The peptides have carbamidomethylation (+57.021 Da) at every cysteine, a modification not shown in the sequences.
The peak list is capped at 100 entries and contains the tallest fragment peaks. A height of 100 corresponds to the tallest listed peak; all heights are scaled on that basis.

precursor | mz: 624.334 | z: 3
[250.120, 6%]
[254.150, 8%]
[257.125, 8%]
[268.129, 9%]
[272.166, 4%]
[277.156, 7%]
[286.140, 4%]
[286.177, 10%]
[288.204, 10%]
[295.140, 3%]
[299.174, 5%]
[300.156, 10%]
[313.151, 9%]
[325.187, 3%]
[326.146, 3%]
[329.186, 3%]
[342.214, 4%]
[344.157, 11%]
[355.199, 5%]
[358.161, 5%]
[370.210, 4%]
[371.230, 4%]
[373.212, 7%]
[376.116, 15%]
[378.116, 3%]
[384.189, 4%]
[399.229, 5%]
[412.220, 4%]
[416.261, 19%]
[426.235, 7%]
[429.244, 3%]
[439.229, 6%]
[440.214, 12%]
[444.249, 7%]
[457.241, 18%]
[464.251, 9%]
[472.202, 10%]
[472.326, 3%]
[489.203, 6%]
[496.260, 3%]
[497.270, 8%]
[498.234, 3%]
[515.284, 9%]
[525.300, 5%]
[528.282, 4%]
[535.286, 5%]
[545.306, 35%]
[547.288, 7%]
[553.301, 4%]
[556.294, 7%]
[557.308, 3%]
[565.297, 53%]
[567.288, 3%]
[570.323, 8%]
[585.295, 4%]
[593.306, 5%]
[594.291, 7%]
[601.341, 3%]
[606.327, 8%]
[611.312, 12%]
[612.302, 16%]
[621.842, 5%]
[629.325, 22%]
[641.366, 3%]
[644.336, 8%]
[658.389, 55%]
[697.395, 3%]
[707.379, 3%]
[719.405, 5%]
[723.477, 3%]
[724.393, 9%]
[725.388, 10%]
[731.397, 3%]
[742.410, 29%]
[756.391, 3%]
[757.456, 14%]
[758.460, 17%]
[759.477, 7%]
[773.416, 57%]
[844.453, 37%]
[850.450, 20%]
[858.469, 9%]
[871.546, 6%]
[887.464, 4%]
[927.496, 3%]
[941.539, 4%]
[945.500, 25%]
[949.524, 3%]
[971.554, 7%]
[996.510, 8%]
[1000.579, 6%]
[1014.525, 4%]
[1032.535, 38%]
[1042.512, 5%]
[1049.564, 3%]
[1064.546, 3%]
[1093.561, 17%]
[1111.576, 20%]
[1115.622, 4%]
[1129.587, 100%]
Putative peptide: TALSAANLPSTADLEQLR (very strong, 99%)
Modifications: none; Calculated mass: 1869.9796 Da; Intensity explained: 67%; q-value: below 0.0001; Source protein: Uncharacterized protein (MXAN_5816, Q1D070); Residues: 111-128; Organism: Myxococcus xanthus; Neutral mass: 1869.980 Da
Identified fragments:
- internal AAN, 257.125
- internal PST-H2O, 268.129
- internal PST, 286.140
- b3, 286.177
- y2, 288.204
- internal ANL, 299.174
- internal ADL, 300.156
- internal NLP, 325.187
- internal SAAN, 344.157
- b4-H2O, 355.199
- internal DLE, 358.161
- internal AANL, 370.210
- b4, 373.212
- internal NLPS, 412.220
- y3, 416.261
- b5-H2O, 426.235
- b5, 444.249
- y8-H2O^2, 464.251
- internal PSTAD, 472.202
- b6-H2O, 497.270
- b6, 515.284
- y4-NH3, 528.282
- y4, 545.306
- y10-H2O^2, 556.294
- y10^2, 565.297
- b7-H2O, 611.312
- b7-NH3, 612.302
- y11^2, 621.842
- b7, 629.325
- y5-NH3, 641.366
- y5, 658.389
- b8-H2O, 724.393
- b8-NH3, 725.388
- b8, 742.410
- y6-NH3, 756.391
- y6, 773.416
- y7, 844.453
- y8-H2O, 927.496
- y8, 945.500
- y9-H2O, 1014.525
- y9, 1032.535
- y10-H2O, 1111.576
- y10, 1129.587
Further peaks fit a co-eluting peptide: GKPTLIIVTTQIAYGAPK, charge 3, m/z 624.37; its peaks: y5 535.286, y6 606.327, y7 719.405, b7 723.477, y10 1049.564

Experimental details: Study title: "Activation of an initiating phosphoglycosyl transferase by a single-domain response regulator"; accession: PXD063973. The origin of the sample is Myxococcus xanthus DK 1622. Recorded for this sample: strain: DK1622 background; material: cells. The digest was prepared with trypsin. Spectra were recorded on Orbitrap Exploris 480 using HCD fragmentation.